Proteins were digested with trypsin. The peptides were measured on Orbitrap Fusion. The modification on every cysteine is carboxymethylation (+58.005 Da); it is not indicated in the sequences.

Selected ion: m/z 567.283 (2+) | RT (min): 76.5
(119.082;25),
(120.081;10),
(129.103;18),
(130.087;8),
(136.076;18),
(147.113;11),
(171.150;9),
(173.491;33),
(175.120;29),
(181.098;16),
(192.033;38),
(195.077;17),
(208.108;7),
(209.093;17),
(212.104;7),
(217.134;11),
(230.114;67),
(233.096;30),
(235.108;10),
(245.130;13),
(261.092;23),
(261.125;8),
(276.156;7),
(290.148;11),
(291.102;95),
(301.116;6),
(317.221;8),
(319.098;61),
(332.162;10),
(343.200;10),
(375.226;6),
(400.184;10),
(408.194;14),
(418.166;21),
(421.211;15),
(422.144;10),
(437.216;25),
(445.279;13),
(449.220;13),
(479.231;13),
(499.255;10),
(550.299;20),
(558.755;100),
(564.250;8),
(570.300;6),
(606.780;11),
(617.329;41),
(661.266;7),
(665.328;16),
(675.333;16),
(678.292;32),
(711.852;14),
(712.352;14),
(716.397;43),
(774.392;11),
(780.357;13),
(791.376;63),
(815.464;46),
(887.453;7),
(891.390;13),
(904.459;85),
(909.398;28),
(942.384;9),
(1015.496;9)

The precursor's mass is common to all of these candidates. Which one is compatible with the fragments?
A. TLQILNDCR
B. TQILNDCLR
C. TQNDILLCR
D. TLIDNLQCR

B
b and y ions matched to peaks: 4 for A, 8 for B, 4 for C and 1 for D.

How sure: 0.99
Annotated peaks:
175.120,y1
212.104,b2-18
230.114,b2
343.200,b3
449.220,y3
564.250,y4
661.266,y5-17
678.292,y5
791.376,y6
904.459,y7
1015.496,y8-17